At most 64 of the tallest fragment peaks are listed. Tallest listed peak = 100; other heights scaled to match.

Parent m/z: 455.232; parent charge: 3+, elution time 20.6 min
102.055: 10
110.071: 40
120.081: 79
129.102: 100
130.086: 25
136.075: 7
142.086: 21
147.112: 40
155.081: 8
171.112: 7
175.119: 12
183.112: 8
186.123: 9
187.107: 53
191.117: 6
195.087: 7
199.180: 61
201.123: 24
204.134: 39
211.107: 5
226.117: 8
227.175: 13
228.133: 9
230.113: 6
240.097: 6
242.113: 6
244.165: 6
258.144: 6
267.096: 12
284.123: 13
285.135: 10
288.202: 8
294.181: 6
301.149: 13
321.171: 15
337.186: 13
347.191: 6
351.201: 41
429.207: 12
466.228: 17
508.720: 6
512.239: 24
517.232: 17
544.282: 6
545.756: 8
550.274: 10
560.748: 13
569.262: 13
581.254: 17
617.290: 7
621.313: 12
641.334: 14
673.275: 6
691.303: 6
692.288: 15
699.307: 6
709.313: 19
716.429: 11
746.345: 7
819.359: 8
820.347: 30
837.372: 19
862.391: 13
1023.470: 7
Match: ILNK[+58.0055]QQDDFGK
Probability: 0.75
Runners-up: none found
Measured neutral mass: 1362.674 Da
Fragment matches: 120.081 [immonium F], 129.102 [y1-H2O], 130.086 [y1-NH3], 147.112 [y1], 186.123 [y2-H2O], 187.107 [y2-NH3], 199.180 [a2], 204.134 [y2], 227.175 [b2], 228.133 [internal LN], 301.149 [internal NK[+58.0055]], 351.201 [y3], 429.207 [internal NK[+58.0055]Q], 466.228 [y4], 512.239 [y8++], 560.748 [y9-NH3++], 569.262 [y9++], 581.254 [y5], 617.290 [y10-NH3++], 691.303 [y6-H2O], 692.288 [y6-NH3], 709.313 [y6], 819.359 [y7-H2O], 820.347 [y7-NH3], 837.372 [y7], 1023.470 [y8]

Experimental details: Species listed for the study: Homo sapiens and Mycobacterium tuberculosis H37Rv. Experimental condition: material: exhaled breath condensate; extract: total protein, trypsin digest. Protease for the digest: trypsin. Source instrument: Q Exactive HF-X.